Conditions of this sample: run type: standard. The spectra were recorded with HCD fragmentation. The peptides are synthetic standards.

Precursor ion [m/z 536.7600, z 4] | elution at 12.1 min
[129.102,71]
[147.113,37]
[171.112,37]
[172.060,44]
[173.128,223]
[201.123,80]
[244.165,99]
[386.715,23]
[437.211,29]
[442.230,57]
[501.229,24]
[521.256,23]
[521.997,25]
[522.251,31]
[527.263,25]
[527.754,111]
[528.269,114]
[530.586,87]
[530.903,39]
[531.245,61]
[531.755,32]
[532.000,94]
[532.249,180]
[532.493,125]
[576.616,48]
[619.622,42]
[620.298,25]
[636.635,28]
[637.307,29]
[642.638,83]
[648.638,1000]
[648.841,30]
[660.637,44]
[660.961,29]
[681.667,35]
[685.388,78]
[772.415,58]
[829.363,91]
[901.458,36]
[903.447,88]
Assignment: TVSEDRPQAVSSGHTRC(+57.02)EK (prob. 90%)
Elemental formula: C85H142N30O33S
Monoisotopic mass: 2143.0076 Da
Bond coverage: 6 of 18
Precursor neutral mass: 2143.011 Da
Stretches of unproven order: D5-V10, S11-E18
Peaks accounted for: 129.102 is y1-H2O, 147.113 is y1, 171.112 is AV internal, 173.128 is a2, 201.123 is b2, 531.245 is y9++, 532.249 is parent-H2O++++, 532.493 is parent-NH3++++, 576.616 is y15+++, 619.622 is y16+++, 620.298 is b12-H2O++, 648.638 is y17+++, 681.667 is y18+++